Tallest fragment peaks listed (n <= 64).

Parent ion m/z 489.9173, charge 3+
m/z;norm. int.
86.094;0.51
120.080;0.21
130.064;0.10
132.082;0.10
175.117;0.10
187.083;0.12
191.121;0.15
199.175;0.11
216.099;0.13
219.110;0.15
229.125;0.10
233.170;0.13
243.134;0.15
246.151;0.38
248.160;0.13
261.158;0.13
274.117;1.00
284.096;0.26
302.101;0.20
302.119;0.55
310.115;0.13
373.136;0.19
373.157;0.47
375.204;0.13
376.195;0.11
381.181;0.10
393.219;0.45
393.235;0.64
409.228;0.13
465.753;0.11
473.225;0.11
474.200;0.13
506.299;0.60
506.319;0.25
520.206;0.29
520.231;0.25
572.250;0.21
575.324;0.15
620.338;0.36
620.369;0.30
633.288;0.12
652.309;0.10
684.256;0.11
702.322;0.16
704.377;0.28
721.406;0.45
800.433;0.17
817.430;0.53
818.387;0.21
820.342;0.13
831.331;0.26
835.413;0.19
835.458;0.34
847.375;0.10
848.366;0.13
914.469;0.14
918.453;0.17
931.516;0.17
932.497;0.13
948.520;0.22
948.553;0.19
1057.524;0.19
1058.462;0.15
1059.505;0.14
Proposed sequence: DWAFINTNIFAR (very strong, 99%)
Modifications: none
Elemental formula: C69H98N18O18
Precursor mass error: -0.4 ppm
Explained intensity: 46%
Backbone bonds with an ion: 8 of 11
Organism: Homo sapiens
Observed mass: 1466.730 Da
Order taken from the database: D1-W2, T7-N8, F10-A11
Matched peaks: 86.094 (immonium L/I), 120.080 (immonium F), 175.117 (y1), 216.099 (int NT), 261.158 (int FI), 274.117 (a2), 302.119 (b2), 373.157 (b3), 375.204 (int FIN), 376.195 (y3-NH3), 393.219 (y3), 465.753 (y8-H2O(2+)), 506.299 (y4), 704.377 (y6-NH3), 721.406 (y6), 817.430 (y7-H2O), 835.458 (y7), 931.516 (y8-NH3), 948.520 (y8), 1057.524 (b9-H2O)

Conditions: Sample origin: Homo sapiens. The sample: material: induced pluripotent stem cells; strain: 32R1-P32. Proteolytic enzyme: trypsin. The instrument was TripleTOF 5600.